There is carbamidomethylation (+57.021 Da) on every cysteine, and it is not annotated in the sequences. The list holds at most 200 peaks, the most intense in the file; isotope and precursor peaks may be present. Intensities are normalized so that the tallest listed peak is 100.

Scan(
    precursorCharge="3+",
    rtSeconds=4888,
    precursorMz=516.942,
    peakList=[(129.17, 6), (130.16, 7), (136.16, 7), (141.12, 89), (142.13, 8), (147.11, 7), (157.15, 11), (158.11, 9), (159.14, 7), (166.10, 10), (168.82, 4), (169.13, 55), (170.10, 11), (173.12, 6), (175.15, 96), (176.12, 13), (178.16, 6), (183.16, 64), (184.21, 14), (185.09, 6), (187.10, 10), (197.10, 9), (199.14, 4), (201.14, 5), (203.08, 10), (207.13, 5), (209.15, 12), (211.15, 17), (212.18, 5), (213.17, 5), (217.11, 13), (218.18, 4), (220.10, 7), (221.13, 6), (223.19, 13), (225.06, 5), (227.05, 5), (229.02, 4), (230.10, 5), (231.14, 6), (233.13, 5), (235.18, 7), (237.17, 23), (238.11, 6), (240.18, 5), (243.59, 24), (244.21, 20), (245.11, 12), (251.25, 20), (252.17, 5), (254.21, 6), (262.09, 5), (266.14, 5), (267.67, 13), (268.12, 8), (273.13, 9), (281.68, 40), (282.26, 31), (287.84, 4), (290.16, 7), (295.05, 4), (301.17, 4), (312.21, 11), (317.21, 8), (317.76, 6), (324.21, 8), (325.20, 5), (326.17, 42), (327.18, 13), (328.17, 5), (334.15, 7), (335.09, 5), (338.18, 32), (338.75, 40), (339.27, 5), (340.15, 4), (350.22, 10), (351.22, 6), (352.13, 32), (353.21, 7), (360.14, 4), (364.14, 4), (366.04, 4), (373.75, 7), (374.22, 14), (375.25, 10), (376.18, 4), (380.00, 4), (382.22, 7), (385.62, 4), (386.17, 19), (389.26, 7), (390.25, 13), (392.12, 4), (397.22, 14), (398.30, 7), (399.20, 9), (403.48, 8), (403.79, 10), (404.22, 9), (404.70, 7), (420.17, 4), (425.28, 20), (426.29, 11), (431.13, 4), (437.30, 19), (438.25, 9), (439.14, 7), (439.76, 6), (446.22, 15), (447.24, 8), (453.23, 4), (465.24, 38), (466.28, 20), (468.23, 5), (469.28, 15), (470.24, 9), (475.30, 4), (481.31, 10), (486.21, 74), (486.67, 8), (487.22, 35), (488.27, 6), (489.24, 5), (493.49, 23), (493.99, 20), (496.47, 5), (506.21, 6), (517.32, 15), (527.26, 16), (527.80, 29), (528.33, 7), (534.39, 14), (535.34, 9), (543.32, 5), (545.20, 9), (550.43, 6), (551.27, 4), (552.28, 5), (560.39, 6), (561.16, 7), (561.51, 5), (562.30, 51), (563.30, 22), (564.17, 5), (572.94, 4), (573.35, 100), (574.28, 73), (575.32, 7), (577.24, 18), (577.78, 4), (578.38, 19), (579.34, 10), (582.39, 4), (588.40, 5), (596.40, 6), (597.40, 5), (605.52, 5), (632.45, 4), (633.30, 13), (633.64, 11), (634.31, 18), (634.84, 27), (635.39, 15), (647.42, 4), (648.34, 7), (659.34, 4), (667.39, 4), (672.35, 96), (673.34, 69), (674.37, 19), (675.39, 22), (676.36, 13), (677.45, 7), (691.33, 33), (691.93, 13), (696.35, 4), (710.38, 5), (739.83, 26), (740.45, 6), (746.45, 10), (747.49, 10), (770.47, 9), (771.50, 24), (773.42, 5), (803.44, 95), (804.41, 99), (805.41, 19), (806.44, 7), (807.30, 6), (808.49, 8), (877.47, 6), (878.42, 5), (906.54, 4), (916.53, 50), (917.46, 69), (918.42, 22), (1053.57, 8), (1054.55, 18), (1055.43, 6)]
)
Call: APIDVHLMVSPVDR
Chance of being right: 99%
Mods: none
Chemical formula: C68H113N19O20S
Theoretical neutral mass: 1547.8130 Da
Intensity explained: 29%
Backbone bonds with an ion: 12 of 13
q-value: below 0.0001
Protein match: Ribulose-phosphate 3-epimerase (AB1Y20_005397, A0AB34J6E3)
Protein's organism: Prymnesium parvum
Neutral mass: 1547.804 Da
Stretches of unproven order: A1-P2
Fragment assignments: 573.35 y5+ | 175.15 y1+ | 672.35 y6+ | 803.44 y7+ | 141.12 a2+ | 486.21 y4+ | 169.13 b2+ | 916.53 y8+ | 691.33 y12++ | 352.13 y9+++ | 282.26 b3+ | 634.31 y11++ | 527.26 y9++ | 469.28 y4-NH3+ | 397.22 b4+ | 633.30 b6+ | 157.15 y1-H2O+ | 746.45 b7+ | 273.13 y2-NH3+ | 1053.57 y9+ | 389.26 y3+ | 290.16 y2+ | 254.21 a3+ | 877.47 b8+

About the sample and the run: The specimen is from Prymnesium parvum. Recorded for this sample: strain: 12B1; material: lyophilized cell pellet; extract: tryptic peptides (urea/SDS lysate). Cleaved with trypsin. Measured on Orbitrap Fusion (HCD). Fragment tolerance: 0.5 m/z.